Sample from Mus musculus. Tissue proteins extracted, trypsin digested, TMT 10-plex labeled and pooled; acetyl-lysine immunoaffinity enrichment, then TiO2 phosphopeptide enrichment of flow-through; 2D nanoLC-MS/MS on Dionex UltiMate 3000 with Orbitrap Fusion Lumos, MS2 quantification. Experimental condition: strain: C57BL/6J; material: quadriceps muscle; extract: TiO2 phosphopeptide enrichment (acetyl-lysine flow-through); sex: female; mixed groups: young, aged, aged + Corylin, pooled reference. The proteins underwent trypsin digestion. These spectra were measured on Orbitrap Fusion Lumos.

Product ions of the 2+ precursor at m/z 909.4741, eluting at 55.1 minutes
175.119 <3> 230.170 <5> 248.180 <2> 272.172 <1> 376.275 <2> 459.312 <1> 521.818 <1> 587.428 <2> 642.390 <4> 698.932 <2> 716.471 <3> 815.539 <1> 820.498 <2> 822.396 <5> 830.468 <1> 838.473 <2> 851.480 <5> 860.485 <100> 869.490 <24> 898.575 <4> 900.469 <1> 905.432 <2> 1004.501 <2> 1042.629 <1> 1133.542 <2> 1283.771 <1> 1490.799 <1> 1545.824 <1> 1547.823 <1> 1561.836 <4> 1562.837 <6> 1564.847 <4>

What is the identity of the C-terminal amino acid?
R, arginine.

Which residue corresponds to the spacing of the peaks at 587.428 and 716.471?
The residue matching the gap of 129.043 is glutamate (E), residue mass 129.043.

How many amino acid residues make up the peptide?
Residues: 11.

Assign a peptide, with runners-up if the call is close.
[TMT6plex]-K[TMT6plex]EVT[Phospho]GSIQLC[Methylthio]R
ID confidence: 0.98
Competing matches: none found

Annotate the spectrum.
175.119 is y1; 230.170 is intact tag; 521.818 is b6-H3PO4^2+; 587.428 is b1; 642.390 is b8-H3PO4^2+; 698.932 is b9-H3PO4^2+; 716.471 is b2; 815.539 is b3; 822.396 is y7; 860.485 is parent-H3PO4^2+; 898.575 is b4-H3PO4; 900.469 is parent-H2O^2+; 905.432 is y8-H3PO4; 1004.501 is y9-H3PO4; 1042.629 is b6-H3PO4; 1133.542 is y10-H3PO4; 1283.771 is b8-H3PO4